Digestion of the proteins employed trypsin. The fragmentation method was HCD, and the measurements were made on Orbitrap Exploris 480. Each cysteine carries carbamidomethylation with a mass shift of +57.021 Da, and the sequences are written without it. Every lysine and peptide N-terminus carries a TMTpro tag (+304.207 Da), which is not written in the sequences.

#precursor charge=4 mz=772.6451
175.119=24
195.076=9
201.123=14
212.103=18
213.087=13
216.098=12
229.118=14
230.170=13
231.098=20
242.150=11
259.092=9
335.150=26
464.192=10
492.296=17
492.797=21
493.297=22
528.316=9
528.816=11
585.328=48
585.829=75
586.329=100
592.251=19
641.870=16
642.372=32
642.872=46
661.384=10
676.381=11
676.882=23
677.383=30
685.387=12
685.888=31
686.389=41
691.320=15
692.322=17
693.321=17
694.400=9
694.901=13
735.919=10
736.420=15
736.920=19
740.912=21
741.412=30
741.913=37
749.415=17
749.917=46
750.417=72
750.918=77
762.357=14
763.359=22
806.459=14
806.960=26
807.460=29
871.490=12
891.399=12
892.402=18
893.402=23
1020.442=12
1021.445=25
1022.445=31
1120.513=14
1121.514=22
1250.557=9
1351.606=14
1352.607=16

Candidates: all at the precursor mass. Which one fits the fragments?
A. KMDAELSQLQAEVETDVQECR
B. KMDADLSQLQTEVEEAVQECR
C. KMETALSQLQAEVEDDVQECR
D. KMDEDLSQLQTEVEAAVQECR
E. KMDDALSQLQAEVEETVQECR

(B)
b and y ions with a match: 6 for A, 13 for B, 5 for C, 7 for D and 10 for E.

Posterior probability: 0.99
Peak identities: 175.119: y1; 335.150: y2; 464.192: y3; 492.296: b3++; 492.797: b3++ isotope; 493.297: b3++ 2nd isotope; 585.328: b5++; 592.251: y4; 641.870: b6++; 676.381: b7-H2O++; 685.387: b7++; 691.320: y5; 749.415: b8++; 762.357: y6; 891.399: y7; 1020.442: y8